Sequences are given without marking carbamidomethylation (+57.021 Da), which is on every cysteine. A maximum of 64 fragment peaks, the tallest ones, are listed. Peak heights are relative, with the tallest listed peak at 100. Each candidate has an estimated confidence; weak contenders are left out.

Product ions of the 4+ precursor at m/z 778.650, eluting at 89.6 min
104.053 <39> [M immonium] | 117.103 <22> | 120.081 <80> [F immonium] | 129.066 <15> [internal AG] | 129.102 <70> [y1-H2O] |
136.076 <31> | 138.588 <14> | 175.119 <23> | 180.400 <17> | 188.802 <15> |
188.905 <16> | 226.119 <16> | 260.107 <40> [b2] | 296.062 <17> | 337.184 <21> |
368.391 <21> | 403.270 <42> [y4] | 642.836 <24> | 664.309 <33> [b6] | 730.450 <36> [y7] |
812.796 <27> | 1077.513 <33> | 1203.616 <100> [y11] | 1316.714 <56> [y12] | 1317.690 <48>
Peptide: VCGISFISNLAAGMSSSLLSEQEVLDAGKK
Probability: 60%
Competing matches: none of these - 40%

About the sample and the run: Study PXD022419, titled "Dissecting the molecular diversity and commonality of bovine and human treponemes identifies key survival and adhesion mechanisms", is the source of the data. The sample: material: cell pellet. The digestion used trypsin. Mass spectrometer used: Q Exactive.